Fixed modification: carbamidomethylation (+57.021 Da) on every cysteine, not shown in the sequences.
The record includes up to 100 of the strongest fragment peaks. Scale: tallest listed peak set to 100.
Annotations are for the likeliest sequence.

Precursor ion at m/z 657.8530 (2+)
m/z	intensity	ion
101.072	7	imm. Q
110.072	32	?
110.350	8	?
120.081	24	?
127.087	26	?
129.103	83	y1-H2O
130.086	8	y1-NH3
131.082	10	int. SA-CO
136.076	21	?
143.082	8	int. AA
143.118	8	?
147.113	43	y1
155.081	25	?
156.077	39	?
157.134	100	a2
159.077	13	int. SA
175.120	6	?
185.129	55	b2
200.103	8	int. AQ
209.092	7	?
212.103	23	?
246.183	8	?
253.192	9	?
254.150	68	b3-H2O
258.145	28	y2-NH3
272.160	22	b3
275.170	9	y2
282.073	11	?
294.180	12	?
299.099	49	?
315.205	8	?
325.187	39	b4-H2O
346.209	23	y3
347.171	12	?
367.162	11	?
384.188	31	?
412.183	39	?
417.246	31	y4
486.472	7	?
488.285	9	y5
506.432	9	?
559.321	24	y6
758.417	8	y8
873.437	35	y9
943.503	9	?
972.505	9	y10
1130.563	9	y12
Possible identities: {"ALSAVS(fo)AQAAAAQK": "90%"}
PTMs: formylation on S6
Theoretical neutral mass: 1313.6939 Da
Precursor error: -1.9 ppm
Backbone bonds with an ion: 11 of 13
Protein match: Transcription initiation factor TFIID subunit 4 (TAF4, O00268)
Location: 804-817
Taxon: Homo sapiens

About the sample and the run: The sample under study is from Homo sapiens. Peptides were generated by digestion with trypsin. For these measurements the instrument was Q Exactive and fragmentation was done by HCD.